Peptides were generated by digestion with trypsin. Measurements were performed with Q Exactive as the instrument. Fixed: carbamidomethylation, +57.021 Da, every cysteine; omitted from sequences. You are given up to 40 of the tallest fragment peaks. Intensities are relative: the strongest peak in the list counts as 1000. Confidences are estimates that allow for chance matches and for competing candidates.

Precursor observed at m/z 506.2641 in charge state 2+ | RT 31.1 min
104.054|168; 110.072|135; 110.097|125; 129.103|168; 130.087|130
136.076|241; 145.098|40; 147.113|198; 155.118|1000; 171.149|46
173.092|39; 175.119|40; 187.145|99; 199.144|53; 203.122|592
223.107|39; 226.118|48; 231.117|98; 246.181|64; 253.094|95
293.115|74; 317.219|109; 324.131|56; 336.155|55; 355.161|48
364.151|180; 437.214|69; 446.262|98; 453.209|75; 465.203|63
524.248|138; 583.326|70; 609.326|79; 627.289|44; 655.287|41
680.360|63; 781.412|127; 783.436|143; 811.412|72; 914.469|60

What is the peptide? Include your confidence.
VMTAYEAVK (confidence 0.99)

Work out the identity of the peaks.
imm. M 104.054 | y1-H2O+ 129.103 | y1-NH3+ 130.087 | imm. Y 136.076 | y1+ 147.113 | a2+ 203.122 | b2+ 231.117 | y2+ 246.181 | y3+ 317.219 | TAY internal 336.155 | AYE internal 364.151 | y4+ 446.262 | y5+ 609.326 | y6+ 680.360 | y7+ 781.412

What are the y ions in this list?
y1, y2, y3, y4, y5, y6 and y7.